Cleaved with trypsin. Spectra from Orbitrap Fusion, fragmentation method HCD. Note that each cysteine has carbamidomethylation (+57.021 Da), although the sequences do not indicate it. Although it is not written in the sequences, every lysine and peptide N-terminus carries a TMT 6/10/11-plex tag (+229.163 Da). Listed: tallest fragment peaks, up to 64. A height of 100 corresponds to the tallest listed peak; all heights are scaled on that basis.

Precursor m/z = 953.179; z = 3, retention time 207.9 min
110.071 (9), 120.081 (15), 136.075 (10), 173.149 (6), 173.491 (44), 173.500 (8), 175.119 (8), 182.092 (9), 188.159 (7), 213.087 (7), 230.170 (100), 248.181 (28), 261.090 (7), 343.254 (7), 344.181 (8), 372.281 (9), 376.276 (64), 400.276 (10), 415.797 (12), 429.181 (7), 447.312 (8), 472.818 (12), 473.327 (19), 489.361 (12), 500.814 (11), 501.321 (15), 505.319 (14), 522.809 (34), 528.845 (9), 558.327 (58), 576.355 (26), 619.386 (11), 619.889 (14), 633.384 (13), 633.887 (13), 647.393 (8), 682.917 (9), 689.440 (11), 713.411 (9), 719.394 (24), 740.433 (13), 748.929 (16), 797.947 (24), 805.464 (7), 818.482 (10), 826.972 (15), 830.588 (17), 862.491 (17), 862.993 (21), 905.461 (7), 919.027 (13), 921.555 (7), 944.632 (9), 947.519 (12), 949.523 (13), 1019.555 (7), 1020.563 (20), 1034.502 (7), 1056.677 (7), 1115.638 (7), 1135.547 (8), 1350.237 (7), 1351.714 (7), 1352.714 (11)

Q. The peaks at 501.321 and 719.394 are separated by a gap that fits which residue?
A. The distance between the peaks is 218.073, which fits the residue mass of tryptophan (W) with dioxidation, 218.069.

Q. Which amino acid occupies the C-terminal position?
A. K (lysine).

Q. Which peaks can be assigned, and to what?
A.
230.170 → cleaved tag
376.276 → y1
719.394 → b4
473.327 → a3
830.588 → y3
501.321 → b3
415.797 → y3 2+
472.818 → y4 2+
400.276 → b2
136.075 → immonium Y
944.632 → y4
372.281 → a2
1135.547 → b8
344.181 → int. ETL
1034.502 → b7
905.461 → b6

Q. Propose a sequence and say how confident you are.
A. GITW(+31.99)GEETLMEYLENPKK (prob. 90%)

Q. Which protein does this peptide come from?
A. Cytochrome c (CYCS, P62895), residues 57 to 74 (other genes whose proteins hold it: 9).

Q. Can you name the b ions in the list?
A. b2, b3, b4, b6, b7 and b8.